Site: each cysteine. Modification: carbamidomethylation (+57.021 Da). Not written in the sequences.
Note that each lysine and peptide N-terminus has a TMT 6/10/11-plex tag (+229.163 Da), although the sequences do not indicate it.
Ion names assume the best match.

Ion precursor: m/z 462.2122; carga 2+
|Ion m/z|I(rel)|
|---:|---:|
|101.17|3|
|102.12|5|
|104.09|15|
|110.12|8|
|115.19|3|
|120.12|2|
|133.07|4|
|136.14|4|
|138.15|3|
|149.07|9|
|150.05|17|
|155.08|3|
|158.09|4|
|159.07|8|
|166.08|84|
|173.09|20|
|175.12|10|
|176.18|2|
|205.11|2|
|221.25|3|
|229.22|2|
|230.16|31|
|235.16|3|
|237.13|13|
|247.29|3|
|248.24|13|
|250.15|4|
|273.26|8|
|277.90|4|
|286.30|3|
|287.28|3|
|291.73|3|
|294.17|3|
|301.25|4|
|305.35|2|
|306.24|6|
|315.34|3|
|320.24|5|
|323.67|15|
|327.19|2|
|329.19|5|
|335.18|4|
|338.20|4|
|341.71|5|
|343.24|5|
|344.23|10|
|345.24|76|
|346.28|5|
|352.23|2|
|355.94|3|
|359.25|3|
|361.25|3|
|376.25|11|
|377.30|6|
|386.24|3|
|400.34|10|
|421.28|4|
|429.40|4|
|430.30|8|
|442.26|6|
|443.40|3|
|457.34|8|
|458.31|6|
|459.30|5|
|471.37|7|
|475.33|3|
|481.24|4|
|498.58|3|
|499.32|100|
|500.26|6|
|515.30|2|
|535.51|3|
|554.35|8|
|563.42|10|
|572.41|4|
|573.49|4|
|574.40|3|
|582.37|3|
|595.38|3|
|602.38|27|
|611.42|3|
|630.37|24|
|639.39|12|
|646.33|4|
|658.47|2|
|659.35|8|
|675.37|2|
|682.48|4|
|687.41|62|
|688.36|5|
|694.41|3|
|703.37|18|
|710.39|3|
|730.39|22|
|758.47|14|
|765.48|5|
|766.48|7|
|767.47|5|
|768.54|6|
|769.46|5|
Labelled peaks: [(166.08, "y1"), (237.13, "y2"), (294.17, "y3"), (345.24, "b1"), (442.26, "b2"), (499.32, "b3"), (630.37, "b4"), (687.41, "b5"), (758.47, "b6"), (149.07, "y1-NH3"), (471.37, "a3"), (602.38, "a4"), (659.35, "a5"), (730.39, "a6"), (104.09, "imm. M"), (500.26, "b3 13C"), (688.36, "b5 13C")]
Candidates, best first:
* DPGMGAM(ox), probability 85%
* DPGM(ox)GAM, probability 10%
The fragments leave the site open.
Mods: oxidation on M7
Error: +0.8 ppm
Matched intensity: 51%
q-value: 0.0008
Source protein: 60 kDa heat shock protein, mitochondrial (HSPD1, P10809)
Measured neutral mass: 922.410 Da
Termini: one end was not made by the enzyme
Stretches of unproven order: none

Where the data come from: Sample: Homo sapiens. Proteolysis: trypsin. Instrument and fragmentation method: Orbitrap Fusion, HCD. Fragments were measured at unit resolution, so match them within 0.5 m/z.